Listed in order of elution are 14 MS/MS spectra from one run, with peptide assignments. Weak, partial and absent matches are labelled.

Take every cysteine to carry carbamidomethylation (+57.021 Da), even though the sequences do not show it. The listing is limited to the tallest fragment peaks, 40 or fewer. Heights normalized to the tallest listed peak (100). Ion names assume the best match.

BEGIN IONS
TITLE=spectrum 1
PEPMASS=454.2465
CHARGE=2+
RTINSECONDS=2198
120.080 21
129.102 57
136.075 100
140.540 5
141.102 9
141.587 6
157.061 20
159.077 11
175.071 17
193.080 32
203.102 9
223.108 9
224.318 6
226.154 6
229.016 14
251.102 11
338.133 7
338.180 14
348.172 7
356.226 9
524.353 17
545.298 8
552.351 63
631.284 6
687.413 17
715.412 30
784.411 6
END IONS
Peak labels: 193.080 is y2 | 356.226 is b4 | 552.351 is b6 | 715.412 is b7 | 175.071 is y2-H2O | 338.133 is y3-H2O | 524.353 is a6 | 223.108 is internal YS-CO | 251.102 is internal YS | 136.075 is Imm-Y
Suggested sequence: KGIGPVYSS
Conf.: 0.90
Chemical formula: C41H66N10O13
Share of listed intensity explained: 57%

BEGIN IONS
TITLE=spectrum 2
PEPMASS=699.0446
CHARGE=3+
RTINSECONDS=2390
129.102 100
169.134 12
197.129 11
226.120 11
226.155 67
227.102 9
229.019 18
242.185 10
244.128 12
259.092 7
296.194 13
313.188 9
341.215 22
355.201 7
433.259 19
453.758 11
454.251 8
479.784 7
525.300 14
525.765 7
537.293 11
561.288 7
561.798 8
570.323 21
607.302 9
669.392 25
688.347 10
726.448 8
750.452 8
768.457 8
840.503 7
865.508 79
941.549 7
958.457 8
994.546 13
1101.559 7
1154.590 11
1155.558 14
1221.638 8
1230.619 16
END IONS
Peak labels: 341.215 is y3 | 570.323 is y5 | 669.392 is y6 | 768.457 is y7 | 865.508 is y8 | 433.259 is y8(2+) | 994.546 is y9 | 1154.590 is y10 | 242.185 is b2 | 726.448 is b6 | 840.503 is b7 | 941.549 is b8 | 1101.559 is b9 | 1230.619 is b10 | 226.155 is y2-H2O | 750.452 is y7-H2O | 607.302 is b10-NH3(2+) | 169.134 is internal PV-CO | 197.129 is internal PV | 226.120 is internal QP | 227.102 is internal EP | 296.194 is internal PVV | 525.300 is internal PVVTQ
Suggested sequence: KIKELNNTCEPVVTQPKP
Conf.: 0.99
Chemical formula: C91H155N25O29S
Share of listed intensity explained: 62%

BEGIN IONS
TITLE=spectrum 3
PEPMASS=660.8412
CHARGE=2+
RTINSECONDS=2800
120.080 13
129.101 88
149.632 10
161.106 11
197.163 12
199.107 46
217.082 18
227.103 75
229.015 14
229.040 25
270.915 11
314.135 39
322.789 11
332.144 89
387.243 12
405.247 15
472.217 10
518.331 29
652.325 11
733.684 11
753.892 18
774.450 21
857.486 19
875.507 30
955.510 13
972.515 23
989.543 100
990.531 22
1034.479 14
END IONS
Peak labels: 332.144 is y3 | 405.247 is b3 | 518.331 is b4 | 774.450 is b7 | 875.507 is b8 | 989.543 is b9 | 217.082 is y2-H2O | 314.135 is y3-H2O | 387.243 is b3-H2O | 857.486 is b8-H2O | 972.515 is b9-NH3 | 652.325 is precursor-NH3(2+) | 199.107 is internal PE-CO | 227.103 is internal PE
Suggested sequence: KYLIANATNPES
Conf.: 0.90
Chemical formula: C58H93N15O20
Share of listed intensity explained: 65%

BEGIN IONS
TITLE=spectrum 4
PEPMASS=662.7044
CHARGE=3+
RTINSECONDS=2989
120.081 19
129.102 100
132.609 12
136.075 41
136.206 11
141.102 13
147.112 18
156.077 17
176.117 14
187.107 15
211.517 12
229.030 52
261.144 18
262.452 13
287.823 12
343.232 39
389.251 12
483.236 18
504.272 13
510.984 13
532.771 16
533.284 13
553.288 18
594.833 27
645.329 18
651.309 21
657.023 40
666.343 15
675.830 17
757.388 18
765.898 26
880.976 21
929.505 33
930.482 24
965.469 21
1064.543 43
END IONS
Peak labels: 147.112 is y1 | 343.232 is y3 | 880.976 is y16(2+) | 929.505 is y17(2+) | 553.288 is b10(2+) | 765.898 is b14(2+) | 129.102 is y1-H2O | 757.388 is b14-NH3(2+) | 657.023 is precursor-NH3(3+)
Suggested sequence: KPSEPRPSPEPQISIPVK
Conf.: 0.90
Chemical formula: C89H148N24O27
Share of listed intensity explained: 38%

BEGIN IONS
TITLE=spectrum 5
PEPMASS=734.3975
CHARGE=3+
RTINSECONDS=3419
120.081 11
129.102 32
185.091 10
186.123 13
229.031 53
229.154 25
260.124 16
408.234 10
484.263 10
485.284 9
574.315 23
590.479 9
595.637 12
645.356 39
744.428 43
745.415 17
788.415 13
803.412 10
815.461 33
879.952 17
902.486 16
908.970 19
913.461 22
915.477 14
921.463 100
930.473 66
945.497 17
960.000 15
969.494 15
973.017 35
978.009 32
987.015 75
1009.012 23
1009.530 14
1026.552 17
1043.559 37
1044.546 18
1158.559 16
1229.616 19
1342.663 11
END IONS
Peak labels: 229.154 is y2 | 574.315 is b6 | 645.356 is b7 | 744.428 is b8 | 815.461 is b9 | 408.234 is b9(2+) | 902.486 is b10 | 879.952 is b19(2+) | 930.473 is b20(2+) | 987.015 is b21(2+) | 1043.559 is b22(2+) | 1026.552 is y10-H2O | 921.463 is b20-H2O(2+) | 978.009 is b21-H2O(2+) | 185.091 is internal PS | 260.124 is internal AST
Suggested sequence: KTTTAAAVASTGPSSRSPSTLLP
Conf.: 0.90
Chemical formula: C93H161N27O34
Share of listed intensity explained: 57%

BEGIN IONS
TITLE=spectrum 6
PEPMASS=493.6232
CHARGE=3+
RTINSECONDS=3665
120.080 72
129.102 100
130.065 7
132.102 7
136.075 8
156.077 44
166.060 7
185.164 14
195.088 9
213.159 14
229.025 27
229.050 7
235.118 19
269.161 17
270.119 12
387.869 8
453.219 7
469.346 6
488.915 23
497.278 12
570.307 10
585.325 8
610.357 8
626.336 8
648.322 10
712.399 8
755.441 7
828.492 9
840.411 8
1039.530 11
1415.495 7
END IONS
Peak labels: 156.077 is y1 | 269.161 is y2 | 497.278 is y4 | 610.357 is y5
Suggested sequence: KVLVADKDLLDLH
Conf.: 0.90
Chemical formula: C67H115N17O20
Share of listed intensity explained: 16%

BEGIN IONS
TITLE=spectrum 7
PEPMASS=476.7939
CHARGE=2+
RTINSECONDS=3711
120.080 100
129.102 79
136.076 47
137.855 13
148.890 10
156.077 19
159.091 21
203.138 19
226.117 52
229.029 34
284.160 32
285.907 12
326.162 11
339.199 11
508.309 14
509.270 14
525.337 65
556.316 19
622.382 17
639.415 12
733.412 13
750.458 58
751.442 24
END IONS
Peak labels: 203.138 is y2 | 525.337 is b5 | 622.382 is b6 | 750.458 is b7 | 508.309 is b5-NH3 | 733.412 is b7-NH3 | 284.160 is internal PSV | 509.270 is internal PSVPQ
Suggested sequence: KLPSVPQIA
Conf.: 0.90
Chemical formula: C44H77N11O12
Share of listed intensity explained: 33%

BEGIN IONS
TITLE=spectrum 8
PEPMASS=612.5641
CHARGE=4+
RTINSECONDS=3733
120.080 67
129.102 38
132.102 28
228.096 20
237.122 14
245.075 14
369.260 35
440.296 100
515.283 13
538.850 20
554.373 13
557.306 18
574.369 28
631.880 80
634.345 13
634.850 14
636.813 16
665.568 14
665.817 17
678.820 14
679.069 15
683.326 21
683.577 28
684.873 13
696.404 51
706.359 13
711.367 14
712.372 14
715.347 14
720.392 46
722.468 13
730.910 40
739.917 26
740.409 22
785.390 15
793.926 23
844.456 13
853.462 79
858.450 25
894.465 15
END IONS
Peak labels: 132.102 is y1 | 634.345 is b13(2+) | 684.873 is b14(2+) | 720.392 is b15(2+) | 793.926 is b16(2+) | 858.450 is b17(2+) | 706.359 is b21(3+) | 120.080 is b3-H2O(2+) | 634.850 is b13(2+)+i
Suggested sequence: KGADKTVKGPDGLTAFEATDNQAI
Conf.: 0.90
Chemical formula: C105H171N29O38
Share of listed intensity explained: 23%

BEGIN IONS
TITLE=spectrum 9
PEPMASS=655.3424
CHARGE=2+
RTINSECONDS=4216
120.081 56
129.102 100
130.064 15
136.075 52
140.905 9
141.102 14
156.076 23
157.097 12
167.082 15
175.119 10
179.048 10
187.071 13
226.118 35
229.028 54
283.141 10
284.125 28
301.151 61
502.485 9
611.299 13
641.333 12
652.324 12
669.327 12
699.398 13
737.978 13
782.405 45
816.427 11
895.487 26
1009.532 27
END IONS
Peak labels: 301.151 is y3 | 669.327 is b5 | 782.405 is b6 | 895.487 is b7 | 1009.532 is b8 | 187.071 is y2-NH3 | 283.141 is y3-H2O | 284.125 is y3-NH3 | 136.075 is Imm-Y
Suggested sequence: KYDVYLINPQG
Conf.: 0.90
Chemical formula: C61H92N14O18
Share of listed intensity explained: 38%

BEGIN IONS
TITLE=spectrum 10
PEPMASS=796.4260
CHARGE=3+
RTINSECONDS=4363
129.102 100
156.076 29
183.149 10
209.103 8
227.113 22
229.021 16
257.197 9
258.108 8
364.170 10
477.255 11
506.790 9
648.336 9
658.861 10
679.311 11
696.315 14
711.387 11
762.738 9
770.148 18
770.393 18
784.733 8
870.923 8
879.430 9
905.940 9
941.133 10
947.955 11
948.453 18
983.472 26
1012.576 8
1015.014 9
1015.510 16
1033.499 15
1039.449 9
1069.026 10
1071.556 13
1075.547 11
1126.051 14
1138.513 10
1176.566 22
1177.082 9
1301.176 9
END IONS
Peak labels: 1075.547 is b9 | 1015.014 is b17(2+) | 1071.556 is b18(2+) | 711.387 is b12-H2O(2+) | 1015.510 is b17(2+)+i
Suggested sequence: KDRFSVNLDVKHFSPEELKV
Conf.: 0.60

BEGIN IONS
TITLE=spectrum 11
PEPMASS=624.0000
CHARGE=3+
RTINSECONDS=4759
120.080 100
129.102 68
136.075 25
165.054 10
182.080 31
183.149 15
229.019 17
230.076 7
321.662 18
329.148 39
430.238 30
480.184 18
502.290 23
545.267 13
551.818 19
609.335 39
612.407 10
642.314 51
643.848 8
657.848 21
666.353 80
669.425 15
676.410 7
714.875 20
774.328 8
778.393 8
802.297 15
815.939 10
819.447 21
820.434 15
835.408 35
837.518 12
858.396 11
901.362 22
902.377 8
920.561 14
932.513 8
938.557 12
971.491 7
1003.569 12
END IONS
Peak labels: 182.080 is y1 | 329.148 is y2 | 932.513 is b9 | 1003.569 is b10 | 502.290 is b10(2+) | 551.818 is b11(2+) | 609.335 is b12(2+) | 666.353 is b13(2+) | 714.875 is b14(2+) | 657.848 is b13-NH3(2+) | 230.076 is internal DN | 120.080 is Imm-F | 136.075 is Imm-Y
Suggested sequence: KRSLGVGYAAVDNPIFY
Conf.: 0.99
Chemical formula: C87H132N22O24
Share of listed intensity explained: 47%

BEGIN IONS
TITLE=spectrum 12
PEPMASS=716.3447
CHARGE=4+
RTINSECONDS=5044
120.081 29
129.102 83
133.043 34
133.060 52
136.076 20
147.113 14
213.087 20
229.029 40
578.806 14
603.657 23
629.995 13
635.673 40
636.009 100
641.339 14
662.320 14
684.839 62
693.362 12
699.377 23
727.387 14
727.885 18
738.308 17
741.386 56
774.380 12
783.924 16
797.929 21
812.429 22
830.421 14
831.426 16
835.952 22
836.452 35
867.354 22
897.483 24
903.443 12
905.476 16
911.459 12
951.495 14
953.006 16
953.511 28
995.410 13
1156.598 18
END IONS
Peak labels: 133.060 is y1 | 738.308 is y6 | 867.354 is y7 | 995.410 is y8 | 699.377 is b6 | 1156.598 is b10 | 578.806 is b10(2+) | 684.839 is b12(2+) | 741.386 is b13(2+) | 797.929 is b14(2+) | 133.043 is Imm-C(cam)
Suggested sequence: KGLDWVKEEAPDILCLQETKCSEN
Conf.: 0.90
Chemical formula: C122H196N32O43S2
Share of listed intensity explained: 32%

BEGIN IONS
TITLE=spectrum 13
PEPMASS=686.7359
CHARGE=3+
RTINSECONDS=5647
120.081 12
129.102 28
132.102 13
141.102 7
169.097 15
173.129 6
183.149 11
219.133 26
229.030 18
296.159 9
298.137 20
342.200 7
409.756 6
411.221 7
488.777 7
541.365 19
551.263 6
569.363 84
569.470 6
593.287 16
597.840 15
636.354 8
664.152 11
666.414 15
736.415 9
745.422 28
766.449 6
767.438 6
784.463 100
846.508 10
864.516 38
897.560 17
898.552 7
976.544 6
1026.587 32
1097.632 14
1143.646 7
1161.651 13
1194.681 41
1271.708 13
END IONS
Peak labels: 132.102 is y1 | 219.133 is y2 | 784.463 is y7 | 897.560 is y8 | 1026.587 is y9 | 1097.632 is y10 | 1194.681 is y11 | 597.840 is y11(2+) | 745.422 is y14(2+) | 569.363 is b5 | 666.414 is b6 | 864.516 is b8 | 1161.651 is b11 | 766.449 is y7-H2O | 767.438 is y7-NH3 | 736.415 is y14-H2O(2+) | 846.508 is b8-H2O | 1143.646 is b11-H2O | 141.102 is internal PA-CO | 169.097 is internal PA | 296.159 is internal PPT | 298.137 is internal PAE | 342.200 is internal VEL | 411.221 is internal PAEI | 593.287 is internal PPTPAE
Suggested sequence: KVELVPPTPAEIPRAIQSL
Conf.: 0.99
Chemical formula: C94H160N24O27
Share of listed intensity explained: 77%

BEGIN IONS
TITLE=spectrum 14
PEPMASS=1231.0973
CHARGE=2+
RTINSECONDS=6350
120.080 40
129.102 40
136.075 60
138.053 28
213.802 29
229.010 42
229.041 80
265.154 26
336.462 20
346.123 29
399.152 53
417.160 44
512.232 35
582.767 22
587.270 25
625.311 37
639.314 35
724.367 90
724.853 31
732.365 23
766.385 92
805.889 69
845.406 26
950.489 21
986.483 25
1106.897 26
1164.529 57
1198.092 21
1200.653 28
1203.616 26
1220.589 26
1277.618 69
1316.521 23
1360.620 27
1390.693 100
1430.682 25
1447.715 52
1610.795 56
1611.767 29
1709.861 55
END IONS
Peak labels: 265.154 is y2 | 766.385 is b6 | 1164.529 is b10 | 1277.618 is b11 | 639.314 is b11(2+) | 1390.693 is b12 | 1447.715 is b13 | 724.367 is b13(2+) | 1610.795 is b14 | 805.889 is b14(2+) | 1709.861 is b15 | 1430.682 is b13-NH3 | 346.123 is internal SEE | 399.152 is internal PDAD | 417.160 is internal ASEE | 512.232 is internal PDADI | 120.080 is Imm-F | 136.075 is Imm-Y
Suggested sequence: KAFYQQPDADIIGYVASEEAFV
Conf.: 0.90
Chemical formula: C114H165N25O36
Share of listed intensity explained: 60%

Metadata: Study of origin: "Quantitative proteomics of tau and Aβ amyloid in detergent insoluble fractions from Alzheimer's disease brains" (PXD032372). Species: Homo sapiens. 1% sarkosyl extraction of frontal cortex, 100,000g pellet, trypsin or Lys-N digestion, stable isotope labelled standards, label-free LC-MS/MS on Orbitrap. Experimental condition: material: frontal cortex; clinical group: Alzheimer's disease. The proteins underwent Lys-N digestion. Fragmentation was carried out by HCD, with Orbitrap Eclipse as the instrument.